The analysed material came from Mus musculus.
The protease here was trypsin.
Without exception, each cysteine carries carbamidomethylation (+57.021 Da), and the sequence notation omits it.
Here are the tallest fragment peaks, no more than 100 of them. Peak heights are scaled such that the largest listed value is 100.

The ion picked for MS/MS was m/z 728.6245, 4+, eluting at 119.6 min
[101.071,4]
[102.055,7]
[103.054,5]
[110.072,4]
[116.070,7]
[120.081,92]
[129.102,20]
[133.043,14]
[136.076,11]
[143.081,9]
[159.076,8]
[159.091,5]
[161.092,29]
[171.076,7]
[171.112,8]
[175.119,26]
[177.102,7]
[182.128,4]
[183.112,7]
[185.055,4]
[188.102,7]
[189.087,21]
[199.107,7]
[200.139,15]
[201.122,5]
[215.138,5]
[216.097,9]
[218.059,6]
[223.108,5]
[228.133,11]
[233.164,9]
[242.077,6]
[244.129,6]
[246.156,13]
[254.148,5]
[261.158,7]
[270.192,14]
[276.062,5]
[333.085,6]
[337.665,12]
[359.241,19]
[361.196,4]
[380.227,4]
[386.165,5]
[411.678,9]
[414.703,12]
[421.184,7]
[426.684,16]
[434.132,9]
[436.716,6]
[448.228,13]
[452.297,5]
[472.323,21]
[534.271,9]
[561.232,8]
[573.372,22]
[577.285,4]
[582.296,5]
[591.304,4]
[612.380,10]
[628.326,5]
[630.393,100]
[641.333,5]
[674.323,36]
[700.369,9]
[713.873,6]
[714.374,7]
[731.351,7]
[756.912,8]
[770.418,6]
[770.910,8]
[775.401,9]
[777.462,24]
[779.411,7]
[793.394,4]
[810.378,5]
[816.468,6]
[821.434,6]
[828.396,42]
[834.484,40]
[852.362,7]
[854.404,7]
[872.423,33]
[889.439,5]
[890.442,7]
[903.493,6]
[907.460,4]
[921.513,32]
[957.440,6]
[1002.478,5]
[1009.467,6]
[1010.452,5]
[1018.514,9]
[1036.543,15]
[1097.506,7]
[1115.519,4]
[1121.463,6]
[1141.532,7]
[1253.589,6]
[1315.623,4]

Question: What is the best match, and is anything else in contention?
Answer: QVVSHLQDKYVFITGCDSGFGTLLAR
Confidence: near certain, 99%
Other possibilities: -

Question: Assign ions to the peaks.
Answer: 101.071 -> a(1) | 110.072 -> imm. H | 120.081 -> imm. F | 133.043 -> imm. C(cam) | 136.076 -> imm. Y | 159.076 -> internal-TG | 175.119 -> y(1) | 200.139 -> a(2) | 215.138 -> internal-IT | 218.059 -> internal-GC | 228.133 -> b(2) | 233.164 -> internal-FI-CO | 244.129 -> internal-DK | 246.156 -> y(2) | 261.158 -> internal-FI | 276.062 -> internal-CD | 333.085 -> internal-GCD | 359.241 -> y(3) | 380.227 -> y(7)-H2O++ | 434.132 -> internal-TGCD | 472.323 -> y(4) | 534.271 -> b(5)-NH3 | 573.372 -> y(5) | 591.304 -> b(10)-NH3++ | 612.380 -> y(6)-H2O | 630.393 -> y(6) | 713.873 -> b(12)-H2O++ | 714.374 -> b(12)-NH3++ | 770.418 -> b(13)-H2O++ | 770.910 -> b(13)-NH3++ | 775.401 -> b(7)-NH3 | 777.462 -> y(7) | 816.468 -> y(8)-H2O | 821.434 -> b(14)-NH3++ | 834.484 -> y(8) | 889.439 -> b(24)+++ | 890.442 -> b(8)-NH3 | 903.493 -> y(9)-H2O | 907.460 -> b(8) | 921.513 -> y(9) | 1018.514 -> b(9)-NH3 | 1036.543 -> y(10) | 1141.532 -> b(20)++ | 1253.589 -> y(12)

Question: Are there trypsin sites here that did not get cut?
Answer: 1 altogether: after K9.